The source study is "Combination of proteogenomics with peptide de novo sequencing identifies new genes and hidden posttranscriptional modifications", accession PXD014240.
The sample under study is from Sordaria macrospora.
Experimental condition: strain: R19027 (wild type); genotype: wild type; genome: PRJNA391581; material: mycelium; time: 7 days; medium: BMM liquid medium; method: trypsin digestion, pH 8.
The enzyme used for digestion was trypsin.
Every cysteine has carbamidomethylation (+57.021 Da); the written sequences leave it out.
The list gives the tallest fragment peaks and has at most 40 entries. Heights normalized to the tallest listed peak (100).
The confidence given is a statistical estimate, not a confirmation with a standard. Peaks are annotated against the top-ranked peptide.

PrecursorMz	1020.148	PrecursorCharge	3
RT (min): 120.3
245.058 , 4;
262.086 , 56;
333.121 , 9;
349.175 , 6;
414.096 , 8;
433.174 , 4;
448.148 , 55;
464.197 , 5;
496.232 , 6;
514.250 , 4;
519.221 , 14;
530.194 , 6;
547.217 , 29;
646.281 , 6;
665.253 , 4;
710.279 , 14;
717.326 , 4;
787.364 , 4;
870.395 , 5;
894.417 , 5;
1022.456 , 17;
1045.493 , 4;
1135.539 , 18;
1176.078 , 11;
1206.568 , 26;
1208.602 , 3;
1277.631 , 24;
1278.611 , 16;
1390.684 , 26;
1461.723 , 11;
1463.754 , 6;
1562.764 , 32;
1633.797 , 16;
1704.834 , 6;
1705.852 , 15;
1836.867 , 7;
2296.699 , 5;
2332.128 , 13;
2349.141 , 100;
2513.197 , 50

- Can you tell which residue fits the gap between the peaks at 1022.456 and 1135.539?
  The peaks are 113.083 apart, matching leucine or isoleucine (L/I) with residue mass 113.084.

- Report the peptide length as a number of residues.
  The peptide is 29 residues long.

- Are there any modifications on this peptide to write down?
  Yes - oxidation on M2.

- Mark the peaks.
  m/z 2349.14: y23
m/z 262.09: b2
m/z 448.15: b4
m/z 1562.76: y15
m/z 547.22: b5
m/z 1390.68: y13
m/z 1206.57: y11
m/z 1277.63: y12
m/z 1135.54: y10
m/z 1022.46: y9
m/z 1633.80: y16
m/z 710.28: b6
m/z 519.22: a5
m/z 2332.13: y23-NH3
m/z 1461.72: y14
m/z 333.12: b3
m/z 530.19: b5-NH3
m/z 1704.83: y17
m/z 349.18: y3
m/z 646.28: b6-CH4SO
m/z 464.20: y4
m/z 245.06: b2-NH3
m/z 433.17: internal M[Oxidation]ADV
m/z 514.25: internal PSLSE

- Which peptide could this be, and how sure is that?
  NM[Oxidation]ADVYPSLSEMAATALAALEEATKDSDK (prob. 99%)